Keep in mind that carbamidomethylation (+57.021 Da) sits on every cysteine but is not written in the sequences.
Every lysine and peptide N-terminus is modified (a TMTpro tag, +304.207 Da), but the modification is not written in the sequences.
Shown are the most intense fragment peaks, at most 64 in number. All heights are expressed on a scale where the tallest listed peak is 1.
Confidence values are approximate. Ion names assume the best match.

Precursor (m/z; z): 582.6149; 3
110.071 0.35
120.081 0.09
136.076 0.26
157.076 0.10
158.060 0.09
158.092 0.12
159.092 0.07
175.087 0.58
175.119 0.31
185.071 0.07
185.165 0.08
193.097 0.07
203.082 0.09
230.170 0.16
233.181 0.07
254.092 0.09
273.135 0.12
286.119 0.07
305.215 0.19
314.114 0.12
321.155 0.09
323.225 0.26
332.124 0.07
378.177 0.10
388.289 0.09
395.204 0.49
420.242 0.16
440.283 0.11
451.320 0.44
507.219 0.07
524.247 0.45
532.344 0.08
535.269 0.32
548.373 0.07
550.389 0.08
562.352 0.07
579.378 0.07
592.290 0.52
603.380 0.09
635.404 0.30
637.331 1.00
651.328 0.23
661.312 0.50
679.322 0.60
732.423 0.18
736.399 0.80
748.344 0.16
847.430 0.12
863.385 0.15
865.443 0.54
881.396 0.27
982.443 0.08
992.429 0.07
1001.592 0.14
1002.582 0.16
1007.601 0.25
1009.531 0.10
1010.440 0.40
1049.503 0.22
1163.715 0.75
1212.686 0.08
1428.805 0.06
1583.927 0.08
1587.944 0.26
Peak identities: 175.119 [y1+], 395.204 [y3+], 524.247 [y4+], 637.331 [y5+], 736.399 [y6+], 865.443 [y7+], 420.242 [b1+], 535.269 [b2+], 592.290 [b3+], 679.322 [b4+], 881.396 [b5+], 1010.440 [b6+], 158.092 [y1-NH3+], 321.155 [y2-NH3+], 378.177 [y3-NH3+], 507.219 [y4-NH3+], 847.430 [y7-H2O+], 1049.503 [y8-H2O+], 661.312 [b4-H2O+], 863.385 [b5-H2O+], 992.429 [b6-H2O+], 651.328 [a4+], 982.443 [a6+], 314.114 [internal W[+15.9949]E-H2O], 332.124 [internal W[+15.9949]E], 136.076 [imm(Y)], 159.092 [imm(W)], 305.215 [tag ion]
Rank 1: DDGSW[+15.9949]EVIEGYR
Certainty: 0.90
Mods: oxidation on W5 | Explained intensity: 58% | Backbone bonds with an ion: 10 of 11 | Measured neutral mass: 1744.823 Da

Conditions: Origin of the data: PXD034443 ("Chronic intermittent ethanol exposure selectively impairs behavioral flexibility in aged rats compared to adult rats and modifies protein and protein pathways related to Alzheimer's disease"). The sample comes from Rattus norvegicus. Recorded for this sample: material: hippocampus; time: young adult (8 weeks old at start); tmt mix: ethanol gavage and water gavage rats; fraction: 4. The peptides come from proteins digested with trypsin. Instrument for these spectra: Q Exactive HF.